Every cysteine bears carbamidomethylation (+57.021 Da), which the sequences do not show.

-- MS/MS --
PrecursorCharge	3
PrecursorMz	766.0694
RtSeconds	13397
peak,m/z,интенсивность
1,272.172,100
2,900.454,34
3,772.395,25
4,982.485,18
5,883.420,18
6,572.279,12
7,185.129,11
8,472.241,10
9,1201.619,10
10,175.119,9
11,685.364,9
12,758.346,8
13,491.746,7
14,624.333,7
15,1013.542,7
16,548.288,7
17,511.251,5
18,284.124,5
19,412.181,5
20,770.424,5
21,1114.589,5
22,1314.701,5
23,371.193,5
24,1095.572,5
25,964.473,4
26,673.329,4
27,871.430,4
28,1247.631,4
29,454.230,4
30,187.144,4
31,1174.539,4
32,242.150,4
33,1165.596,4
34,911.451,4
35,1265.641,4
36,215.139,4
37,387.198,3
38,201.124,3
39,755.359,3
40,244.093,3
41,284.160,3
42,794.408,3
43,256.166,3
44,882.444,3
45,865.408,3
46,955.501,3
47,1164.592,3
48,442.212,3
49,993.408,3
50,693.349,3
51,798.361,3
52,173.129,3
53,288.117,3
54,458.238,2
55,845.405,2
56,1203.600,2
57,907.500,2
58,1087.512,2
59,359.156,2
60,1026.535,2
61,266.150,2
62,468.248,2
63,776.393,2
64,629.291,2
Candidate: LAADTPADQVLSTIQSLNADPR (confidence 0.90)
Molecular formula: C97H162N28O36; Mass error: +6.8 ppm; Explained intensity: 81%; Cleavages seen: 18 of 21; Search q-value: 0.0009; Neutral mass: 2295.186 Da
Annotation: 175.119 = y1+; 272.172 = y2+; 387.198 = y3+; 458.238 = y4+; 572.279 = y5+; 685.364 = y6+; 772.395 = y7+; 900.454 = y8+; 1013.542 = y9+; 1114.589 = y10+; 1201.619 = y11+; 1314.701 = y12+; 185.129 = b2+; 256.166 = b3+; 371.193 = b4+; 472.241 = b5+; 755.359 = b8+; 883.420 = b9+; 982.485 = b10+; 1095.572 = b11+; 882.444 = y8-H2O+; 454.230 = b5-H2O+; 865.408 = b9-H2O+; 964.473 = b10-H2O+; 1164.592 = b12-H2O+; 1265.641 = b13-H2O+; 173.129 = LS-CO internal; 187.144 = TI-CO internal; 201.124 = LS internal; 215.139 = TI internal; 242.150 = IQ internal; 244.093 = DQ internal; 284.124 = PAD internal; 288.117 = ADT internal; 359.156 = AADT internal; 412.181 = PADQ internal; 511.251 = PADQV internal; 624.333 = PADQVL internal; 1165.596 = b12-H2O+ 13C

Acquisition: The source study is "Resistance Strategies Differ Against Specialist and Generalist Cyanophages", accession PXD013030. Recorded for this sample: organism: Synechococcus; treatment: cyanophage infection. Enzymatic digestion was performed using trypsin. Recorded with HCD fragmentation (instrument: Q Exactive).